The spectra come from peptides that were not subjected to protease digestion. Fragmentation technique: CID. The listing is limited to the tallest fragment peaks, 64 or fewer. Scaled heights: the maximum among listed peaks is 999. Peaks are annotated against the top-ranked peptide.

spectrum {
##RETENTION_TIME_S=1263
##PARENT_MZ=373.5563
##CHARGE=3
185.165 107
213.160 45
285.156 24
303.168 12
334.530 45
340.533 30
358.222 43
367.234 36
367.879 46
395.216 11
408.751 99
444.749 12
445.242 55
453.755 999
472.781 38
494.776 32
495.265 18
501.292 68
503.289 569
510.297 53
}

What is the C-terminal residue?
Valine, written V.

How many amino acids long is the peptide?
10 residues long.

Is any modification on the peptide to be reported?
No reportable modification.

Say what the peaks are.
185.165 → a2+
213.160 → b2+
285.156 → y3-H2O+
303.168 → y3+
367.879 → precursor-NH3+++
408.751 → b7++
445.242 → y8-NH3++
453.755 → y8++
472.781 → b8++
494.776 → y9-NH3++
501.292 → b9++
503.289 → y9++

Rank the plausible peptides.
IVGRPRHQGV (0.99)